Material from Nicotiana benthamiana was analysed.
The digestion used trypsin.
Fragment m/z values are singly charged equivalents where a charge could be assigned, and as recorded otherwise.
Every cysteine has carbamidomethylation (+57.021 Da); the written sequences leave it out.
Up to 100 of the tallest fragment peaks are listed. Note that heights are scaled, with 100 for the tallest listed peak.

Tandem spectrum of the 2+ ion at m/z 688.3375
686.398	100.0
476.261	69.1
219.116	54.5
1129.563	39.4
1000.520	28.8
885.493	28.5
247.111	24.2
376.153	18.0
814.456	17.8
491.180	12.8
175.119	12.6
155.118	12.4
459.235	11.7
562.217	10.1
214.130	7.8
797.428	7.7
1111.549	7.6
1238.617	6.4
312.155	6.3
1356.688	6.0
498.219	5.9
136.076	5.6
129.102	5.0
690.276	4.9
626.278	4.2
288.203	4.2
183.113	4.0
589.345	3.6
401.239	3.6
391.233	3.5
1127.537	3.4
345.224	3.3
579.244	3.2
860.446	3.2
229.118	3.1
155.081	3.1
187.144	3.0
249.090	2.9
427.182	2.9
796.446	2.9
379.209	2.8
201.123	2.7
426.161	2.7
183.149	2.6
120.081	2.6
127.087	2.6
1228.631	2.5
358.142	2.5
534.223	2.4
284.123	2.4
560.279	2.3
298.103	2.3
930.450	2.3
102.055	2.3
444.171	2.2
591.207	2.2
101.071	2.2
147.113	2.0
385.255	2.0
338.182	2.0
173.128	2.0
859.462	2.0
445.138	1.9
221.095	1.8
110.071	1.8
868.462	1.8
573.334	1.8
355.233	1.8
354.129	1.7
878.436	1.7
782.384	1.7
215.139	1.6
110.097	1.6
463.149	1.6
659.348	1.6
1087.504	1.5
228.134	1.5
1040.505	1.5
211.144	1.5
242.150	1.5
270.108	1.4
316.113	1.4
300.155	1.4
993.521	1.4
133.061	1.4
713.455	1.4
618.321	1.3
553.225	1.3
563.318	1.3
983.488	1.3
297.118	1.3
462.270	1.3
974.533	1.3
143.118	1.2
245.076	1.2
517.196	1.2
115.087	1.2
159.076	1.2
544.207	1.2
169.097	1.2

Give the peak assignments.
ion	m/z
y1+	175.119
y3+	379.209
y4+	476.261
y5+	589.345
y6+	686.398
y7+	814.456
y8+	885.493
y9+	1000.520
y10+	1129.563
y11+	1228.631
b2+	247.111
b3+	376.153
b4+	491.180
b5+	562.217
b6+	690.276
y4-NH3+	459.235
y7-NH3+	797.428
y8-NH3+	868.462
y9-NH3+	983.488
y10-H2O+	1111.549
b2-CH4SO+	183.113
b3-CH4SO+	312.155
b3-H2O+	358.142
b4-CH4SO+	427.182
b5-CH4SO+	498.219
b5-H2O+	544.207
b6-CH4SO+	626.278
a2+	219.116
a5+	534.223
internal-PG-CO	127.087
internal-PG	155.081
internal-PI-CO	183.149
internal-VE-CO	201.123
internal-PI	211.144
internal-VE	229.118
internal-ED	245.076
internal-EDA-H2O	298.103
internal-EDA	316.113
internal-EDAQ	444.171
imm Q	101.071
imm E	102.055
imm F	120.081

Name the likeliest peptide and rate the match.
M(+15.99)VEDAQPIPGFR (prob. 99%)

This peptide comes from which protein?
peptidylprolyl isomerase (LOC104249736, A0A1U7YN43, Nicotiana sylvestris), residues 139 to 150; number of other genes with the same peptide: 2.